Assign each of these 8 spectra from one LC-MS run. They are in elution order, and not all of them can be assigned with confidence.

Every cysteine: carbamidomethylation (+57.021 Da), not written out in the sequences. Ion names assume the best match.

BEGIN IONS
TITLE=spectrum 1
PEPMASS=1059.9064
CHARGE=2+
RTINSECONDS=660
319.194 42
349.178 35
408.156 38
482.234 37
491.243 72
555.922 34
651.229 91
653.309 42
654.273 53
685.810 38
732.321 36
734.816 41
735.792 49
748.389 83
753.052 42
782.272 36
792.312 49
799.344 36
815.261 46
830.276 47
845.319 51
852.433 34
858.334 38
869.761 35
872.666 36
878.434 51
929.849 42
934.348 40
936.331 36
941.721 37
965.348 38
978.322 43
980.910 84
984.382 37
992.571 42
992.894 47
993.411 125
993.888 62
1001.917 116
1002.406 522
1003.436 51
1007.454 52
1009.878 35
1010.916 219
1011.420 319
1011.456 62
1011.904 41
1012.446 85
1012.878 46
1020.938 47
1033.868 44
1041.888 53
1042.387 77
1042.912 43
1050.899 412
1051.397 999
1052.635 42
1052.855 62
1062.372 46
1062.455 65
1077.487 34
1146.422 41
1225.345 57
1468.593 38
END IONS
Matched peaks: y3 at 319.194, y5 at 491.243, b5 at 651.229, y13-H3PO4++ at 685.810, y7 at 748.389, y14++ at 792.312, b7 at 845.319, b16++ at 936.331, precursor-H3PO4++ at 1010.916, precursor-H3PO4++ 13C at 1011.420, precursor-H2O++ at 1050.899, precursor-NH3++ at 1051.397, b10-NH3 at 1225.345, y13 at 1468.593
Possible sequences:
#1 QYDEDGHTS(+79.97)EEKEGDATK - 0.60
#2 QYDEDGHT(+79.97)SEEKEGDATK - 0.30
The doubt is over which residue is modified.

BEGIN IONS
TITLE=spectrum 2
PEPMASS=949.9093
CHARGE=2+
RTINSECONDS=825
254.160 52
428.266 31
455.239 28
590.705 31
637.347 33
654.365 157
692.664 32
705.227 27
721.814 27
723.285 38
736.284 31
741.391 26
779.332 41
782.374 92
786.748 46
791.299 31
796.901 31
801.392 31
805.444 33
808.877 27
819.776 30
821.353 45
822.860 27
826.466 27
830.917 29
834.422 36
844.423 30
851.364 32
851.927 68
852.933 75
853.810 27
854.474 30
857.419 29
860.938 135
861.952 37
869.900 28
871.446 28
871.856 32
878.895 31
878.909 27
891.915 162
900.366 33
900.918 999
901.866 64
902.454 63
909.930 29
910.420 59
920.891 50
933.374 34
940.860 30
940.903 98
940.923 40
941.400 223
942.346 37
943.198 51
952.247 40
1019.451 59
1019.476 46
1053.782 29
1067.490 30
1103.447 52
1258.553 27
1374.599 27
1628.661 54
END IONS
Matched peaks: b2 at 254.160, y3 at 428.266, y5-NH3 at 637.347, y5 at 654.365, y12++ at 723.285, b13++ at 736.284, b8-H3PO4 at 782.374, y6 at 821.353, y15-H3PO4++ at 822.860, y15++ at 871.856, precursor-H3PO4++ at 900.918, precursor-H2O++ at 940.903, precursor-NH3++ at 941.400, y8 at 1019.476, y14-NH3 at 1628.661
Possible sequences:
#1 RPAEATSS(+79.97)PTS(+79.97)PERPR - 0.60
#2 RPAEATS(+79.97)SPTS(+79.97)PERPR - 0.10
#3 RPAEATSS(+79.97)PT(+79.97)SPERPR - 0.10
The doubt is over which residue is modified.

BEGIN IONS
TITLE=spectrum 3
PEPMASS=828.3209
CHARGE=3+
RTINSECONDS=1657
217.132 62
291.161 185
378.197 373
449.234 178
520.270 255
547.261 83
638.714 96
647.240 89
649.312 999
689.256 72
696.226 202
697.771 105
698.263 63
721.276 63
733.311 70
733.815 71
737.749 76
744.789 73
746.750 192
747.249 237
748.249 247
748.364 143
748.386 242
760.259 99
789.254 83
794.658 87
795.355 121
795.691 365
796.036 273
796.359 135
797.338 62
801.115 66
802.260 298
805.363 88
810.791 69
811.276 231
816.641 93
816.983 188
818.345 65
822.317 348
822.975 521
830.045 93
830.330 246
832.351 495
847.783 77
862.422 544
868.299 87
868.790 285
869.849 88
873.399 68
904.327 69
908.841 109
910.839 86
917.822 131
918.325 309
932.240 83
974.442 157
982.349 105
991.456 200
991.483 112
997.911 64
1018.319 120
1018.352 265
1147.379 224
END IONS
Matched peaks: y3 at 291.161, y4 at 378.197, y5 at 449.234, y6 at 520.270, b10++ at 638.714, b11-H3PO4++ at 647.240, y7 at 649.312, b11++ at 696.226, y14++ at 733.311, y14++ 13C at 733.815, b12-H2O++ at 737.749, b12++ at 746.750, b12++ 13C at 747.249, y8 at 748.386, b6 at 760.259, b13-H2O++ at 802.260, b13++ at 811.276, precursor-H2O+++ at 822.317, y9 at 862.422, b14++ at 868.299, b15++ at 917.822, y10-NH3 at 974.442, b16++ at 982.349, y10 at 991.456, b9 at 1147.379
Possible sequences:
#1 S(+79.97)KFDSDEEEEDTENVEAASSGK - 0.75
#2 SKFDS(+79.97)DEEEEDTENVEAASSGK - 0.20
The doubt is over which residue is modified.

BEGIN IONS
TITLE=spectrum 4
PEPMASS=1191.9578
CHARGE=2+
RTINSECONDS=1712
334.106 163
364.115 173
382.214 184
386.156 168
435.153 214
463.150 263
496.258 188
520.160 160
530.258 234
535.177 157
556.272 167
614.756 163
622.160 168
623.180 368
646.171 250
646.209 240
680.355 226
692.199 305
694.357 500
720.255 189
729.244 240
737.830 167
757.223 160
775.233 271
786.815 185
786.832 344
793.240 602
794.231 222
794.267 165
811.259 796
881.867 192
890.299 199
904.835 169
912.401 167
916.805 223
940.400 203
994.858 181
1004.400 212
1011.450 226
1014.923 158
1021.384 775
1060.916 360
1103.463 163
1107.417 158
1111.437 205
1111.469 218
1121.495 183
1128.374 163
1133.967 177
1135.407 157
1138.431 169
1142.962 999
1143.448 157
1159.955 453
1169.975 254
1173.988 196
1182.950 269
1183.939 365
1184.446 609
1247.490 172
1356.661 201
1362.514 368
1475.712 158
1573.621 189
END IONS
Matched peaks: b3 at 334.106, a4 at 435.153, b4 at 463.150, y4 at 496.258, b5 at 623.180, b6-CH4SO at 646.209, b6-H2O at 692.199, y6 at 694.357, y13-H3PO4++ at 737.830, y13++ at 786.832, b7-H2O at 793.240, b7 at 811.259, b8-H2O at 890.299, b9 at 1021.384, y18++ at 1060.916, precursor-H3PO4++ at 1142.962, precursor-CH4SO++ at 1159.955, precursor-H2O++ at 1182.950, b11 at 1247.490, b12 at 1362.514
Possible sequences:
#1 DM(+15.99)AECSTPLPEDCS(+79.97)PTHSPR - 0.98

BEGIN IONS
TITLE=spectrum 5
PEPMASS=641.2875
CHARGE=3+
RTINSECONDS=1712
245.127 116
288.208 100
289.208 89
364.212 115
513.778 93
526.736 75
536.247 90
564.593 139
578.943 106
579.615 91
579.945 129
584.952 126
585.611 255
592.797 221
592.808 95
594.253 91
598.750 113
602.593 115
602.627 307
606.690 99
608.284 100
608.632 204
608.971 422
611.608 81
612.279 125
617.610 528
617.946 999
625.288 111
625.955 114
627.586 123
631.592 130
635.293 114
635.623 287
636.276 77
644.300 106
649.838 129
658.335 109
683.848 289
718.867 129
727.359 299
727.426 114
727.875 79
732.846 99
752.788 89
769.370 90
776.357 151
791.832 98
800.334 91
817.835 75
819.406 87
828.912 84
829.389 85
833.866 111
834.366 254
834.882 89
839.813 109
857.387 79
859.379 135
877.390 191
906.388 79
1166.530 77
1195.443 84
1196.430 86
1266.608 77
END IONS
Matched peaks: y2 at 288.208, y6++ at 364.212, y9++ at 513.778, y11++ at 592.808, precursor-H3PO4+++ at 608.632, precursor-H3PO4+++ 13C at 608.971, y17+++ at 617.610, y17+++ 13C at 617.946, precursor-H2O+++ at 635.293, precursor-NH3+++ at 635.623, y13-H3PO4++ at 683.848, y14-H3PO4++ at 727.359, y6 at 727.426, y13++ at 732.846, y14++ at 776.357, b16++ at 817.835, y15++ at 833.866, y16++ at 877.390, b12 at 1195.443
Possible sequences:
#1 APSDSS(+79.97)LGTPSDGRPELR - 0.65
#2 APSDSSLGT(+79.97)PSDGRPELR - 0.15
The doubt is over which residue is modified.

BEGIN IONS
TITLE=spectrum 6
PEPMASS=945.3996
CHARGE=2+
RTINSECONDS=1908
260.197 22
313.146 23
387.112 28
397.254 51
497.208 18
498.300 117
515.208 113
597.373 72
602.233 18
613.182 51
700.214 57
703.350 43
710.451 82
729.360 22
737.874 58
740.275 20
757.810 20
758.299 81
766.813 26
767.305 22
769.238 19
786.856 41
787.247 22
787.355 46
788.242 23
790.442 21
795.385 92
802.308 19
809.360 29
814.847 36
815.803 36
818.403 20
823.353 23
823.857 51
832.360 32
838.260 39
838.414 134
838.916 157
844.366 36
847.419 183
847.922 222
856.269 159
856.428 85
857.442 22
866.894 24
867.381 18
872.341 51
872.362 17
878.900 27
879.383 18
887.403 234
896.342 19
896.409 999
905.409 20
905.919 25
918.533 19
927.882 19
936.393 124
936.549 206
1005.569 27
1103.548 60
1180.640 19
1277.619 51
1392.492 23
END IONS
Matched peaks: y2 at 260.197, b4-H3PO4 at 387.112, y3 at 397.254, y4 at 498.300, b5-H3PO4 at 515.208, y5 at 597.373, b6-H3PO4 at 602.233, b5 at 613.182, b6 at 700.214, y12++ at 703.350, y6 at 710.451, y13-H3PO4++ at 737.874, b14-H3PO4++ at 766.813, b7-H2O at 769.238, y13++ at 786.856, b7 at 787.247, y13++ 13C at 787.355, y14-H3PO4++ at 795.385, b14++ at 815.803, b15-H3PO4++ at 823.353, y14++ at 844.366, b8-H3PO4 at 856.269, b15++ at 872.341, precursor-H3PO4++ at 896.409, y8-H2O at 918.533, precursor-H2O++ at 936.393, y8 at 936.549, y9-H3PO4 at 1005.569, y9 at 1103.548, y11 at 1277.619, b12 at 1392.492
Possible sequences:
#1 SDDS(+79.97)KSSS(+79.97)PELVTHLK - 0.99

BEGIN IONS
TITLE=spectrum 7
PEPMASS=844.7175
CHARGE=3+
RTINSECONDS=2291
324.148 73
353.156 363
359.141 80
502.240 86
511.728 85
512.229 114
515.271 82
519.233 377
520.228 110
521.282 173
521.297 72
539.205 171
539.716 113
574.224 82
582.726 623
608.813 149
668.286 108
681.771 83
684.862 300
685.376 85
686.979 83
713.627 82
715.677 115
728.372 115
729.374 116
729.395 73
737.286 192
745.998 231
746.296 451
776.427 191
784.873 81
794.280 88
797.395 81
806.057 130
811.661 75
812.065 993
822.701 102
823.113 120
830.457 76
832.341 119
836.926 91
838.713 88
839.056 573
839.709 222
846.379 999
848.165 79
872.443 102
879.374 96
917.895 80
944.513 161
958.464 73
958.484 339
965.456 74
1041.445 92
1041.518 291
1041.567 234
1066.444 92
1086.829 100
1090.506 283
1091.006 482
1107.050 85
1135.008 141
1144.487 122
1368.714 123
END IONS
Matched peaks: b3 at 353.156, b5-H3PO4 at 519.233, y10++ at 521.297, b9++ at 539.205, b10++ at 582.726, b12++ at 681.771, y13++ at 684.862, y14++ at 728.372, b13-H2O++ at 737.286, b13++ at 746.296, y7 at 776.427, precursor-H3PO4+++ at 812.065, y16-NH3++ at 836.926, precursor-H2O+++ at 838.713, precursor-NH3+++ at 839.056, y9 at 944.513, y18++ at 958.484, y20-H3PO4++ at 1041.518, y10 at 1041.567, y20++ at 1090.506, y20++ 13C at 1091.006, y13 at 1368.714
Possible sequences:
#1 HSQPS(+79.97)PEPHSPTEPPAWGSSIVK - 0.90

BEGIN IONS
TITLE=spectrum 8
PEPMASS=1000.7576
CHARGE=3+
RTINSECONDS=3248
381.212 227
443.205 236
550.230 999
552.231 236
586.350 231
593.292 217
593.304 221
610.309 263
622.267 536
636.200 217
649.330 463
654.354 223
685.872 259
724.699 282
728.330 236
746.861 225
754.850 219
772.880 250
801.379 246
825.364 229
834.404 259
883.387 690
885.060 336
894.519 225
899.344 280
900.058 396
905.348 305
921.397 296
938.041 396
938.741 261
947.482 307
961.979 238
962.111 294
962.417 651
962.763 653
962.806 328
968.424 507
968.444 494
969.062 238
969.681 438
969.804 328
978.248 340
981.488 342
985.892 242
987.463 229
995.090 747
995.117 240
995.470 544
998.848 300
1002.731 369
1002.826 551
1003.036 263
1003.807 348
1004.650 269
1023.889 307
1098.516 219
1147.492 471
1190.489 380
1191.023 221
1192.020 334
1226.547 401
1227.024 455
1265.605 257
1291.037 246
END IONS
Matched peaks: y3 at 381.212, b5 at 550.230, y5 at 593.292, b7-H3PO4 at 610.309, precursor-NH3+++ at 995.090, y23++ at 1190.489, y11 at 1265.605
Possible sequences:
#1 VSS(+79.97)PVASGMSS(+79.97)PSGGSTVSFSHTLPDFSK - 0.15
#2 VSS(+79.97)PVASGMS(+79.97)SPSGGSTVSFSHTLPDFSK - 0.05
#3 VSS(+79.97)PVASGMSSPS(+79.97)GGSTVSFSHTLPDFSK - 0.05
The doubt is over which residue is modified.

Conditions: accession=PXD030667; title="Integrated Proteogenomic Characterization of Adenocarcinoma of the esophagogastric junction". The biological material was derived from Homo sapiens. Proteogenomic study of adenocarcinoma of the esophagogastric junction (AEG), profiling the proteome and phosphoproteome of tumor tissues and paired normal adjacent tissues from 103 untreated patients. Tumor versus normal differences and proteomic subtypes of tumors were examined. Tissue ground in liquid nitrogen, Triton X-100 lysis, TCA precipitation, trypsin digestion; IMAC phosphopeptide enrichment for phosphoproteome; nanoElute nanoLC on 25 cm C18 column, timsTOF Pro in PASEF mode. Proteins were digested with trypsin.